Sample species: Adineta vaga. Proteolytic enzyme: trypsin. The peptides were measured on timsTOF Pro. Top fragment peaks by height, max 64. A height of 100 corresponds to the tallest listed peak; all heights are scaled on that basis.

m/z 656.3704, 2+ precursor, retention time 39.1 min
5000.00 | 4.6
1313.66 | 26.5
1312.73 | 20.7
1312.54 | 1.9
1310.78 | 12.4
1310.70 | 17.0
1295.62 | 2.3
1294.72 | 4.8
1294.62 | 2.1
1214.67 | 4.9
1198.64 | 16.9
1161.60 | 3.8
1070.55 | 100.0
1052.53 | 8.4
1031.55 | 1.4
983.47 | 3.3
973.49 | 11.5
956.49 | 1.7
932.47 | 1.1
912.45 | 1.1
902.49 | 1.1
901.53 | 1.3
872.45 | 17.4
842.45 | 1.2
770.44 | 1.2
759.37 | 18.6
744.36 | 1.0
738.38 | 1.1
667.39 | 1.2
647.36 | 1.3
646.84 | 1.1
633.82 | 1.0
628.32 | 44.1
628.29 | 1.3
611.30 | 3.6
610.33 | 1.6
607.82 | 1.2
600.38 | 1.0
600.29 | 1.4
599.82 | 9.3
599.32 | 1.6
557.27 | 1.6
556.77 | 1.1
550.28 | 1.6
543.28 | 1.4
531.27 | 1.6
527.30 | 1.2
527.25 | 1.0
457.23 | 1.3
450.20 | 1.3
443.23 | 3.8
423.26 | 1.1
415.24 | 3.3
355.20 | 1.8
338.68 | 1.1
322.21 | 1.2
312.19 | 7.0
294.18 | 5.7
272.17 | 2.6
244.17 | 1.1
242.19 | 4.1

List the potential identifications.
LKPTLMPC(cam)VPR, probability 99%

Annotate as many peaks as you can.
1070.55 is y9; 628.32 is y5; 759.37 is y6; 872.45 is y7; 1198.64 is y10; 973.49 is y8; 599.82 is y10²⁺; 1052.53 is y9-H2O; 312.19 is internal PTL; 294.18 is internal PTL-H2O; 242.19 is b2; 443.23 is internal PTLM; 611.30 is y5-NH3; 272.17 is y2; 531.27 is y4; 647.36 is parent-H2O²⁺; 322.21 is b3-NH3; 667.39 is b6-NH3; 423.26 is b4-NH3

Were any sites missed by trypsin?
No, none.

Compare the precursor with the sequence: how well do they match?
theoretical_mz=656.3674; error=+4.5 ppm.

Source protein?
Long-chain-fatty-acid--CoA ligase (EDS130_LOCUS13173, A0A814ECJ1, Adineta ricciae), residues 375 to 385 (not unique: other genes encoding it, 9).

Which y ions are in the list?
y2, y4, y5, y6, y7, y8, y9 and y10.